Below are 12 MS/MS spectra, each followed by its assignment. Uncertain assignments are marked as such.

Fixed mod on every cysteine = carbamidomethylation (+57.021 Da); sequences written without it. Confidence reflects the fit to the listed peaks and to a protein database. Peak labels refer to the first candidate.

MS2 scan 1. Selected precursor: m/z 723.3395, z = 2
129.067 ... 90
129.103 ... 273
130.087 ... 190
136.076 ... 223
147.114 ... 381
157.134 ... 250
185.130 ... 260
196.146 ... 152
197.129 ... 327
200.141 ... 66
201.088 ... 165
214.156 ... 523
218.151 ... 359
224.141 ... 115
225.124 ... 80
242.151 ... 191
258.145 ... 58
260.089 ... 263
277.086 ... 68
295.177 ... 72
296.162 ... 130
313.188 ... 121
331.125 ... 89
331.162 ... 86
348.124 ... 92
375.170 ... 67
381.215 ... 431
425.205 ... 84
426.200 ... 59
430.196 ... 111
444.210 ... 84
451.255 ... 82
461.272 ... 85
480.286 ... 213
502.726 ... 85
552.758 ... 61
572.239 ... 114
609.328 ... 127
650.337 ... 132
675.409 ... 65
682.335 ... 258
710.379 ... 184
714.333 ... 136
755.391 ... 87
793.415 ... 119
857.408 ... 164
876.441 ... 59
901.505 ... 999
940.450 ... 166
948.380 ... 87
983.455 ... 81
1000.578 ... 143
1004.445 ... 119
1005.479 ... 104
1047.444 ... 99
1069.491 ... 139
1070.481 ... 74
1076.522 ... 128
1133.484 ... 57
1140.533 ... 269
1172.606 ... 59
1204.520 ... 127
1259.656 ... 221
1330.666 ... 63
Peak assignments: 147.114 is y1 | 218.151 is y2 | 381.215 is y3 | 480.286 is y4 | 609.328 is y5 | 710.379 is y6 | 857.408 is y7 | 1004.445 is y8 | 502.726 is y8++ | 1133.484 is y9 | 1204.520 is y10 | 242.151 is b2 | 313.188 is b3 | 129.103 is y1-H2O | 130.087 is y1-NH3 | 200.141 is y2-H2O | 793.415 is y7-CH4SO | 940.450 is y8-CH4SO | 1069.491 is y9-CH4SO | 1140.533 is y10-CH4SO | 224.141 is b2-H2O | 225.124 is b2-NH3 | 295.177 is b3-H2O | 296.162 is b3-NH3 | 425.205 is b4-NH3 | 572.239 is b5-NH3 | 948.380 is b8-H2O | 1047.444 is b9-H2O | 214.156 is a2 | 714.333 is parent-H2O++ | 157.134 is internal-LA-CO | 185.130 is internal-LA | 201.088 is internal-AE | 277.086 is internal-EM(ox) | 348.124 is internal-AEM(ox) | 136.076 is immonium Y
Putative peptide: QLAEM(ox)M(ox)TEVYAK [near certain]
Molecular formula: C61H100N14O22S2; Calculated monoisotopic mass: 1444.6578 Da; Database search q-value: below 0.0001; Measured neutral mass: 1444.664 Da

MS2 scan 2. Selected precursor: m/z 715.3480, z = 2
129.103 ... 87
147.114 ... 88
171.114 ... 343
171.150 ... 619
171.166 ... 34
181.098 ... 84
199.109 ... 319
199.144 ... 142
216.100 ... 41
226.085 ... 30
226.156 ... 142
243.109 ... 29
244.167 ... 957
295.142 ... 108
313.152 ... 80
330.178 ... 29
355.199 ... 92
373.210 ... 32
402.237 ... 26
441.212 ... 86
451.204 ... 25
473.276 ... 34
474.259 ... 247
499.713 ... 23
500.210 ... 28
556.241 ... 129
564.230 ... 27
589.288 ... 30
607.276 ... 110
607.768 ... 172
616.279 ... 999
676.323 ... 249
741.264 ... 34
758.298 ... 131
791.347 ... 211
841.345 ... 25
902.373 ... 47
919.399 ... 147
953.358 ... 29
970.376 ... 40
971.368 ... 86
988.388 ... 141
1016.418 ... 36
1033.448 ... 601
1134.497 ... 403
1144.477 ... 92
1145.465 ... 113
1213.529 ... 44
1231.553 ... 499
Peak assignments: 147.114 is y1 | 244.167 is y2 | 373.210 is y3 | 474.259 is y4 | 589.288 is y5 | 676.323 is y6 | 791.347 is y7 | 919.399 is y8 | 1033.448 is y9 | 1134.497 is y10 | 1231.553 is y11 | 616.279 is y11++ | 199.144 is b2 | 129.103 is y1-H2O | 226.156 is y2-H2O | 355.199 is y3-H2O | 902.373 is y8-NH3 | 451.204 is y8-H2O++ | 1016.418 is y9-NH3 | 607.276 is y11-H2O++ | 607.768 is y11-NH3++ | 171.150 is a2 | 171.114 is internal-PT-CO | 181.098 is internal-PT-H2O | 199.109 is internal-PT | 216.100 is internal-TN | 243.109 is internal-NQ | 295.142 is internal-PTN-H2O | 313.152 is internal-PTN | 441.212 is internal-PTNQ | 556.241 is internal-PTNQD
Putative peptide: VVPTNQDSDTEPK [near certain]
Molecular formula: C59H96N16O25; Calculated monoisotopic mass: 1428.6733 Da; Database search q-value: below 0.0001; Measured neutral mass: 1428.681 Da

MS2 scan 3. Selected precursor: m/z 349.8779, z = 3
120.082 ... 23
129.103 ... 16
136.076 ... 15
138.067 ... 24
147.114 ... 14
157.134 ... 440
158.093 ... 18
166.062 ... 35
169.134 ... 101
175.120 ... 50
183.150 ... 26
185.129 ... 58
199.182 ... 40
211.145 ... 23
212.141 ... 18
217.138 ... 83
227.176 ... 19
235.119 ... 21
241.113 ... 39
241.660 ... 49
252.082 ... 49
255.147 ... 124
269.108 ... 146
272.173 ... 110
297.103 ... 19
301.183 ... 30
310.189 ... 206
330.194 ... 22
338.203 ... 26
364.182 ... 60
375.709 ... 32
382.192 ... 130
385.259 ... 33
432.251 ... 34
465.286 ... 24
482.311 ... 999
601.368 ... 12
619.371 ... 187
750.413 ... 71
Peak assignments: 175.120 is y1 | 272.173 is y2 | 385.259 is y3 | 482.311 is y4 | 241.660 is y4++ | 619.371 is y5 | 310.189 is y5++ | 750.413 is y6 | 375.709 is y6++ | 432.251 is y7++ | 185.129 is b2 | 158.093 is y1-NH3 | 255.147 is y2-NH3 | 465.286 is y4-NH3 | 157.134 is a2 | 183.150 is internal-PL-CO | 199.182 is internal-II-CO | 211.145 is internal-PL | 227.176 is internal-II | 235.119 is internal-HP | 241.113 is internal-MH-CO | 269.108 is internal-MH | 382.192 is internal-IMH
Putative peptide: AIIMHPLPR [near certain]
Molecular formula: C48H82N14O10S; Calculated monoisotopic mass: 1046.6059 Da; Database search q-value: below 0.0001; Measured neutral mass: 1046.612 Da

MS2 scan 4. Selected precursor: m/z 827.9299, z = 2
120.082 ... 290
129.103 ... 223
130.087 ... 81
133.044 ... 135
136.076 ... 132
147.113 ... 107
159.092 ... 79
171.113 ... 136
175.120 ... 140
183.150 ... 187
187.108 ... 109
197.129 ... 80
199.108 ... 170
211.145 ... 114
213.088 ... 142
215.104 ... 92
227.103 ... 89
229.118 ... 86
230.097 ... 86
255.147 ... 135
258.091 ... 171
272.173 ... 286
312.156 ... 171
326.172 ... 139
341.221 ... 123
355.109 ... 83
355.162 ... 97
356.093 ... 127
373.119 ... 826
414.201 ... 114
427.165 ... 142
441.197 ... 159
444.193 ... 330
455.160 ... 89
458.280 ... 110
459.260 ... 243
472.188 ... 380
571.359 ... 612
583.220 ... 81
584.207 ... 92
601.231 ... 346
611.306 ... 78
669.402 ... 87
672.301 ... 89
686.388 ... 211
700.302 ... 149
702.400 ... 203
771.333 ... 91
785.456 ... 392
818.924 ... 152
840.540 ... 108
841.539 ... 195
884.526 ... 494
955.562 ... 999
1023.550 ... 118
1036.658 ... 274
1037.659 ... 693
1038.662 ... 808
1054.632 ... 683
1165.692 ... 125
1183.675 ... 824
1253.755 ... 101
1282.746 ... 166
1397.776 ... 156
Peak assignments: 175.120 is y1 | 272.173 is y2 | 571.359 is y5 | 686.388 is y6 | 785.456 is y7 | 884.526 is y8 | 955.562 is y9 | 1054.632 is y10 | 1183.675 is y11 | 1282.746 is y12 | 1397.776 is y13 | 258.091 is b2 | 373.119 is b3 | 472.188 is b4 | 601.231 is b5 | 700.302 is b6 | 771.333 is b7 | 255.147 is y2-NH3 | 355.109 is b3-H2O | 583.220 is b5-H2O | 133.044 is a1 | 230.097 is a2 | 444.193 is a4 | 672.301 is a6 | 818.924 is parent-H2O++ | 171.113 is internal-VA | 187.108 is internal-SV | 197.129 is internal-VP | 213.088 is internal-PD | 215.104 is internal-DV | 229.118 is internal-VE | 312.156 is internal-PDV | 441.197 is internal-PDVE | 611.306 is internal-PDVEVA
Putative peptide: CPDVEVAVVDISVPR [near certain]
Molecular formula: C71H119N19O24S; Calculated monoisotopic mass: 1653.8396 Da; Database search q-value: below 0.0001; Measured neutral mass: 1653.845 Da

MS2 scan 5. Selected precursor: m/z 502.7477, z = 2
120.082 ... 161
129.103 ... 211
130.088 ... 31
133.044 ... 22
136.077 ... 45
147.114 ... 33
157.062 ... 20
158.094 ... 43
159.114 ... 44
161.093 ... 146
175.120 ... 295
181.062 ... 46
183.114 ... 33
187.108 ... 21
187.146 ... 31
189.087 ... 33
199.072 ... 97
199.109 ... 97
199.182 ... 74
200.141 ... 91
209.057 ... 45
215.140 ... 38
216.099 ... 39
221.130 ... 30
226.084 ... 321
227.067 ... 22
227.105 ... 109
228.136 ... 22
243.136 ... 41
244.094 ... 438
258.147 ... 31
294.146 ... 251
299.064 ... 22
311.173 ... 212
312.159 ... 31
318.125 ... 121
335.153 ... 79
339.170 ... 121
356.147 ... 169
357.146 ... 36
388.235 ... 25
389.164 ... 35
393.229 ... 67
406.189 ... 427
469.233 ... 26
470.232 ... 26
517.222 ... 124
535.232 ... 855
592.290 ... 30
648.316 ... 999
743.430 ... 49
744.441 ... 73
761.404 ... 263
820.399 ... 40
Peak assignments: 175.120 is y1 | 335.153 is y2 | 406.189 is y3 | 535.232 is y4 | 648.316 is y5 | 761.404 is y6 | 244.094 is b2 | 158.094 is y1-NH3 | 318.125 is y2-NH3 | 389.164 is y3-NH3 | 517.222 is y4-H2O | 226.084 is b2-H2O | 227.067 is b2-NH3 | 339.170 is b3-H2O | 216.099 is a2 | 200.141 is internal-NI-CO | 215.140 is internal-LE-CO | 228.136 is internal-NI | 243.136 is internal-LE | 133.044 is immonium C(cam)
Putative peptide: ENILEACR [near certain]
Molecular formula: C40H69N13O15S; Calculated monoisotopic mass: 1003.4757 Da; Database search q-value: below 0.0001; Source protein: LL-diaminopimelate aminotransferase, chloroplastic (DAP, Q93ZN9); Protein positions: 447-454; Measured neutral mass: 1003.481 Da

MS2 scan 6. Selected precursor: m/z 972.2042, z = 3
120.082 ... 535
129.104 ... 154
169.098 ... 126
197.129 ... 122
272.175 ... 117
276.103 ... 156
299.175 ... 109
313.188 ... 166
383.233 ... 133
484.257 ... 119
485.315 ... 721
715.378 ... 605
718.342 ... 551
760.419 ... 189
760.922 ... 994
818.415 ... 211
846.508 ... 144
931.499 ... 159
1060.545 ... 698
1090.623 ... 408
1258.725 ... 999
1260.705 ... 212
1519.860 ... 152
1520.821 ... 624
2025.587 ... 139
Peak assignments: 485.315 is y4 | 846.508 is y7 | 1090.623 is y9 | 1258.725 is y11 | 818.415 is b7 | 931.499 is b8 | 1060.545 is b9 | 715.378 is b13++ | 129.104 is y1-H2O | 169.098 is internal-PA | 313.188 is internal-LQA | 120.082 is immonium F
Putative peptide: RDSLQAFLELANANLPAPFFTLPQLK [very likely]
Molecular formula: C136H212N34O37; Calculated monoisotopic mass: 2913.5753 Da; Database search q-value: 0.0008; Measured neutral mass: 2913.591 Da

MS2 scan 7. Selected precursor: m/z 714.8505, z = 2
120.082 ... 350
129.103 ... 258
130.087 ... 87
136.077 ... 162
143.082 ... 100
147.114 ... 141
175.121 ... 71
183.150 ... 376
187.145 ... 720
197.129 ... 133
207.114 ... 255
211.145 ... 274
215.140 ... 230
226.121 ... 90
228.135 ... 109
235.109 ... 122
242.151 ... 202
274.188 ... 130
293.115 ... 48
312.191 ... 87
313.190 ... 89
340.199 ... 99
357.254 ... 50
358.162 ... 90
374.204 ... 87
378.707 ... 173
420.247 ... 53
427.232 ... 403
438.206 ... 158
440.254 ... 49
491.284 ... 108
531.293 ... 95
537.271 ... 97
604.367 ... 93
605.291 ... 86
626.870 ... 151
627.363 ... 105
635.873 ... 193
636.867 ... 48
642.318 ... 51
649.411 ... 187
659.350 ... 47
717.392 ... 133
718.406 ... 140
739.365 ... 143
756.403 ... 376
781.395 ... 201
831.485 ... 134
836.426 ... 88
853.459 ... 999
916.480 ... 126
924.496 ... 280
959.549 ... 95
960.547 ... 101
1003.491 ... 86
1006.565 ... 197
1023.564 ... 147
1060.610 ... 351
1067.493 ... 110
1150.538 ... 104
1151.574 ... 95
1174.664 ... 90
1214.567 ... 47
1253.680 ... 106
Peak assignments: 147.114 is y1 | 438.206 is y4 | 537.271 is y5 | 781.395 is y7 | 1067.493 is y10 | 1214.567 is y11 | 215.140 is b2 | 129.103 is y1-H2O | 130.087 is y1-NH3 | 374.204 is y4-CH4SO | 1003.491 is y10-CH4SO | 197.129 is b2-H2O | 187.145 is a2 | 120.082 is immonium F
Putative peptide: TIFGDNPFVSM(ox)GK [near certain]
Molecular formula: C64H97N15O20S; Calculated monoisotopic mass: 1427.6755 Da; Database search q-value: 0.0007; Source protein: S-alkyl-thiohydroximate lyase SUR1 (SUR1, Q9SIV0); Protein positions: 249-261; Measured neutral mass: 1427.686 Da

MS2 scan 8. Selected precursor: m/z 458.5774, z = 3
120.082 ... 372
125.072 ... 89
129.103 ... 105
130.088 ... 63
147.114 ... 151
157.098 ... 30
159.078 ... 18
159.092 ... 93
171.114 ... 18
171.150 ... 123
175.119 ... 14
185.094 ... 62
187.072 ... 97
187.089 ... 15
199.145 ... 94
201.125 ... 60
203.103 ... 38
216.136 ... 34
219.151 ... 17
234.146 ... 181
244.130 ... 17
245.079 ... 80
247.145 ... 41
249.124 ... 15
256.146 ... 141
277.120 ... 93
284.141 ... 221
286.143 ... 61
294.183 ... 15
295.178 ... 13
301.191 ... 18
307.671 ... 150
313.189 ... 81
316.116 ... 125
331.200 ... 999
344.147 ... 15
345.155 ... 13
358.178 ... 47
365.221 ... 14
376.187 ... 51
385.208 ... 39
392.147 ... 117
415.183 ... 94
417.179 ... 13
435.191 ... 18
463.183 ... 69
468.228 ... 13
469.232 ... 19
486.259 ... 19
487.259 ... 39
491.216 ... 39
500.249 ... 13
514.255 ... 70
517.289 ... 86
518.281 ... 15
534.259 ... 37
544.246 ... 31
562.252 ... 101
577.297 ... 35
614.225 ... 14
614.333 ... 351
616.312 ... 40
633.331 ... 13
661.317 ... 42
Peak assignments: 147.114 is y1 | 234.146 is y2 | 331.200 is y3 | 517.289 is y4 | 614.333 is y5 | 307.671 is y5++ | 199.145 is b2 | 385.208 is b4 | 514.255 is b5 | 661.317 is b6 | 129.103 is y1-H2O | 130.088 is y1-NH3 | 216.136 is y2-H2O | 313.189 is y3-H2O | 157.098 is y3-H2O++ | 500.249 is y4-NH3 | 486.259 is y8-H2O++ | 171.150 is a2 | 633.331 is a6 | 159.078 is internal-AD-CO | 171.114 is internal-VA | 185.094 is internal-PS | 187.072 is internal-AD | 219.151 is internal-FV-CO | 245.079 is internal-DE | 247.145 is internal-FV | 249.124 is internal-EF-CO | 256.146 is internal-PW-CO | 277.120 is internal-EF | 284.141 is internal-PW | 286.143 is internal-VAD | 316.116 is internal-ADE | 358.178 is internal-EFV-H2O | 376.187 is internal-EFV | 392.147 is internal-DEF | 415.183 is internal-VADE | 463.183 is internal-ADEF | 468.228 is internal-PWPS | 491.216 is internal-DEFV | 120.082 is immonium F | 159.092 is immonium W
Putative peptide: VVADEFVPWPSK [near certain]
Molecular formula: C66H96N14O18; Calculated monoisotopic mass: 1372.7027 Da; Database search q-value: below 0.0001; Measured neutral mass: 1372.710 Da

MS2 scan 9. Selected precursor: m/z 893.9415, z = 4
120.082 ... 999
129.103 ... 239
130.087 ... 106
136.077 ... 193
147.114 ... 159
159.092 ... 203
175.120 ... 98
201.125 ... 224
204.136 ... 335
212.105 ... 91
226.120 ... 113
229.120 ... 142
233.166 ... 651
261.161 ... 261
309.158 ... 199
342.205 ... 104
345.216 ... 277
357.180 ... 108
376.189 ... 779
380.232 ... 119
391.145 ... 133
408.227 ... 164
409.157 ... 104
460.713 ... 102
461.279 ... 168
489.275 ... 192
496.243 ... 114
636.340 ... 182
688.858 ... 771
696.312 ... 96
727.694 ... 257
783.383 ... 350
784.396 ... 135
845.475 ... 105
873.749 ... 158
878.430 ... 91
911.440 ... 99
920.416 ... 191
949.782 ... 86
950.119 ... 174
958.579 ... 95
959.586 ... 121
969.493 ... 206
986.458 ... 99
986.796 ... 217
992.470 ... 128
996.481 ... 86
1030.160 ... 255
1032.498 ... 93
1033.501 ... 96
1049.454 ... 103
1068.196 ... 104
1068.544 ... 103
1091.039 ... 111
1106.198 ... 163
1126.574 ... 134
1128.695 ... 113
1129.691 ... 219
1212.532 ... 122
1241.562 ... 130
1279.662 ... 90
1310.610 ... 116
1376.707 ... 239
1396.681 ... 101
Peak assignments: 147.114 is y1 | 345.216 is y3 | 636.340 is y6 | 969.493 is y8 | 1279.662 is y11 | 1376.707 is y12 | 688.858 is y12++ | 409.157 is b3 | 129.103 is y1-H2O | 130.087 is y1-NH3 | 391.145 is b3-H2O | 309.158 is internal-PPN | 376.189 is internal-DLF | 408.227 is internal-VPPN | 120.082 is immonium F | 136.077 is immonium Y | 159.092 is immonium W
Putative peptide: FTCLGPDLFEGDQKPQYTVPPNVWFGSFPTK [very likely]
Molecular formula: C168H238N38O47S; Calculated monoisotopic mass: 3571.7122 Da; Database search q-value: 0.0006; Measured neutral mass: 3571.737 Da

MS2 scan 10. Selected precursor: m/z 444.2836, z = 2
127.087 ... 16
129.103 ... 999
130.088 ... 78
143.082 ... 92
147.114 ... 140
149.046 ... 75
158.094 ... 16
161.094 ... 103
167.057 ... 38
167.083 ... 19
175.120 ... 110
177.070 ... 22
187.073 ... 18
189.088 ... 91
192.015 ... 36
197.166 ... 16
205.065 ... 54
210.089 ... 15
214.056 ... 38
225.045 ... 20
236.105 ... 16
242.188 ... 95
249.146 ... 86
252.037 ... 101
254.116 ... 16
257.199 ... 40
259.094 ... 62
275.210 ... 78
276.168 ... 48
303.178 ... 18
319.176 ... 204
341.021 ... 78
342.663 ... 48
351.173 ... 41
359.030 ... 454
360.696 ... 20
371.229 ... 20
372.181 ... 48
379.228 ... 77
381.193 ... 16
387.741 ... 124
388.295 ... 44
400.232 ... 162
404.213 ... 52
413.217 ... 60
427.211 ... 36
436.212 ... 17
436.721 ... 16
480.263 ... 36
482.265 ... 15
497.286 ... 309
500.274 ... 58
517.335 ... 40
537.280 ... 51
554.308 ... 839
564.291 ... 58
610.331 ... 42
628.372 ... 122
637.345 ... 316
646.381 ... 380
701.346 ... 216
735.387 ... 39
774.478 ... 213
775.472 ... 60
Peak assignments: 147.114 is y1 | 275.210 is y2 | 517.335 is y4 | 646.381 is y5 | 774.478 is y6 | 387.741 is y6++ | 242.188 is b2 | 371.229 is b3 | 129.103 is y1-H2O | 130.088 is y1-NH3 | 257.199 is y2-H2O | 628.372 is y5-H2O | 379.228 is y6-NH3++
Putative peptide: LKELEKK [likely]
Measured neutral mass: 886.553 Da

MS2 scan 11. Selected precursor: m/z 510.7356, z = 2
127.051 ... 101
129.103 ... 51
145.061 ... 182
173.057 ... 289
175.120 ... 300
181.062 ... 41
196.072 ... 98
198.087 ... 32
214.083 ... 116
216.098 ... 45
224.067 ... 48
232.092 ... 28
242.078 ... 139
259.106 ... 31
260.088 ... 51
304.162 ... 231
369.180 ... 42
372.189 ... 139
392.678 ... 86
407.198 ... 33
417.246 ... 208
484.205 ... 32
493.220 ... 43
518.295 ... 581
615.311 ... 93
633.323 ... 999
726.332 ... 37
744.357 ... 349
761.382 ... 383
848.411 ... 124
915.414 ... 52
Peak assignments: 175.120 is y1 | 304.162 is y2 | 417.246 is y3 | 518.295 is y4 | 633.323 is y5 | 761.382 is y6 | 848.411 is y7 | 173.057 is b2 | 260.088 is b3 | 615.311 is y5-H2O | 744.357 is y6-NH3 | 372.189 is y6-H2O++ | 242.078 is b3-H2O | 145.061 is a2 | 232.092 is a3 | 198.087 is internal-SQ-H2O | 216.098 is internal-SQ
Putative peptide: DGSQDTLER [near certain]
Molecular formula: C39H65N13O19; Calculated monoisotopic mass: 1019.4520 Da; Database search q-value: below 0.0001; Measured neutral mass: 1019.457 Da

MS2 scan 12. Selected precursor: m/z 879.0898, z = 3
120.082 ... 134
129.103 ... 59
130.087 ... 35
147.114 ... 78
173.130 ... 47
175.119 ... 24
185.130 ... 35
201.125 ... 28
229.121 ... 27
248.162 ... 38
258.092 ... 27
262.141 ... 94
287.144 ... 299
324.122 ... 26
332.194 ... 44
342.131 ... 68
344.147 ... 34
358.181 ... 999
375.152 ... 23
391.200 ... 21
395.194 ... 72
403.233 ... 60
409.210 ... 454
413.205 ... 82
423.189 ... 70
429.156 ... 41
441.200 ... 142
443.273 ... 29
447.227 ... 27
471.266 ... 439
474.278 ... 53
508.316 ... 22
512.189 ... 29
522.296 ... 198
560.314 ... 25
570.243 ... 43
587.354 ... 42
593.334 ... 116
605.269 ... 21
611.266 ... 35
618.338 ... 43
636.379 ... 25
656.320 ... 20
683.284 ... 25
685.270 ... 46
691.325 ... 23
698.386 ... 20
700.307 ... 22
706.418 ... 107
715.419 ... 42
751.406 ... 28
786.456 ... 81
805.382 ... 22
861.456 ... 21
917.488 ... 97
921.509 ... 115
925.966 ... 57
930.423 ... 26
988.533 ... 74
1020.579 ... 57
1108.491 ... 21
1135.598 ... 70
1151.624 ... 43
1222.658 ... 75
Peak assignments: 147.114 is y1 | 332.194 is y3 | 403.233 is y4 | 474.278 is y5 | 587.354 is y6 | 715.419 is y7 | 786.456 is y8 | 917.488 is y9 | 988.533 is y10 | 1135.598 is y11 | 375.152 is b4 | 605.269 is b6 | 805.382 is b8 | 1108.491 is b11 | 129.103 is y1-H2O | 130.087 is y1-NH3 | 229.121 is y5-NH3++ | 698.386 is y7-NH3 | 120.082 is immonium F
Putative peptide: STGEVMSISSEFSSAFAMAQIAAGQK [near certain]
Molecular formula: C112H179N29O40S2; Calculated monoisotopic mass: 2634.2306 Da; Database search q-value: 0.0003; Measured neutral mass: 2634.248 Da

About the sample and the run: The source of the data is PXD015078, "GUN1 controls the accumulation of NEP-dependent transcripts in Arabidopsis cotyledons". Biological source: Arabidopsis thaliana. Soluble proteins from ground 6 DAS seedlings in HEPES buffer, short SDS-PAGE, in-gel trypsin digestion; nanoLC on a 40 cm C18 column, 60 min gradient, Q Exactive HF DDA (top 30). The proteins had been digested by trypsin.